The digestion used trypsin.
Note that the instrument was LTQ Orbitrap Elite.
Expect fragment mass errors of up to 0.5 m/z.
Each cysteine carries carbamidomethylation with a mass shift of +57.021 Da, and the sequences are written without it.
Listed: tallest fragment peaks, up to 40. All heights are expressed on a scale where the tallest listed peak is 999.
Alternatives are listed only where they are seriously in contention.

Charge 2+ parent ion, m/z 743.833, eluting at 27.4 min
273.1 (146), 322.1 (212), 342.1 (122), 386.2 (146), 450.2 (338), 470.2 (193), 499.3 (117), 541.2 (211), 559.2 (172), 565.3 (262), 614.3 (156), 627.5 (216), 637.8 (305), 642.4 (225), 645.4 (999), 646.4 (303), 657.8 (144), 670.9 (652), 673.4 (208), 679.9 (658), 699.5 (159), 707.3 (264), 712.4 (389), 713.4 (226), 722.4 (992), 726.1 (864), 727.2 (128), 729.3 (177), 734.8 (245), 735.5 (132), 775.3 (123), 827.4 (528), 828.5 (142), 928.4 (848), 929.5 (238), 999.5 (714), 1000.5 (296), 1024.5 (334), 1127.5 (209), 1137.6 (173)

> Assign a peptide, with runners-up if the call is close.
GASGSQATDFDGAFR
Assignment confidence: confident, 99%

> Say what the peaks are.
322.1 y2
450.2 y4
565.3 y5
712.4 y6
827.4 y7
928.4 y8
999.5 y9
1127.5 y10
679.9 y13^2+
273.1 b4
559.2 b7
775.3 b9
342.1 b5-H2O
470.2 b6-H2O
541.2 b7-H2O
734.8 precursor-H2O^2+
713.4 y6 13C
828.5 y7 13C
929.5 y8 13C
1000.5 y9 13C